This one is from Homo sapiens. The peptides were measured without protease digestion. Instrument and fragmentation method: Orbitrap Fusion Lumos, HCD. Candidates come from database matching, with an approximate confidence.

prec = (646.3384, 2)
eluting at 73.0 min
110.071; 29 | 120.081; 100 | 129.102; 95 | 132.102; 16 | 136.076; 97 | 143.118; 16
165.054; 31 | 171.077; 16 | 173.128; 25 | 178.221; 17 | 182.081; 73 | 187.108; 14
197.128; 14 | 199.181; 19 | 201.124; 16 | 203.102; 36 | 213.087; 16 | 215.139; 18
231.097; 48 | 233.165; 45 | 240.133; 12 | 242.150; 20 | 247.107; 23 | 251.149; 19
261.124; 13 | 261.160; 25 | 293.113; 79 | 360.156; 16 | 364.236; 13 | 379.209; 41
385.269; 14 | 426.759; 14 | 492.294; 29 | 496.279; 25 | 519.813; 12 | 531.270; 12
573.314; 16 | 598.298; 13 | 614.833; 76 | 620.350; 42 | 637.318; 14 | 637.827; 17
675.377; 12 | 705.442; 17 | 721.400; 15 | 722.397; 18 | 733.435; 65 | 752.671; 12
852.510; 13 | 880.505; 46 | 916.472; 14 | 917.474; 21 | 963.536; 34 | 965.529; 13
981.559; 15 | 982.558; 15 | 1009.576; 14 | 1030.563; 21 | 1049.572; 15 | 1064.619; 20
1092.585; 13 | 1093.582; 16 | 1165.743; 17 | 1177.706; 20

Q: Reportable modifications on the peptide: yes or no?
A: Nope.

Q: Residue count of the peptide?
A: 10 residues long.

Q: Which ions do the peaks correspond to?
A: y1 182.08, b2 242.15, b3 379.21, b4 492.29, b5 620.35, b6 733.44, b7 880.51, b8 981.56, y2-H2O 293.11, b8-H2O 963.54, b9-H2O 1092.59, a6 705.44, a7 852.51, precursor-NH3^2+ 637.83, int. TE-CO 203.10, int. TE-H2O 213.09, int. TE 231.10, int. LF-CO 233.17, int. HL 251.15, int. LF 261.16, immonium H 110.07, immonium F 120.08, immonium Y 136.08, b8 iso1 982.56, b9-H2O iso1 1093.58

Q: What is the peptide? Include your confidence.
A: LQHLQLFTEY (99%)

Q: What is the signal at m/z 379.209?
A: The ion at m/z 379.209 is b3, corresponding to the first 3 residues (LQH), charge 1+.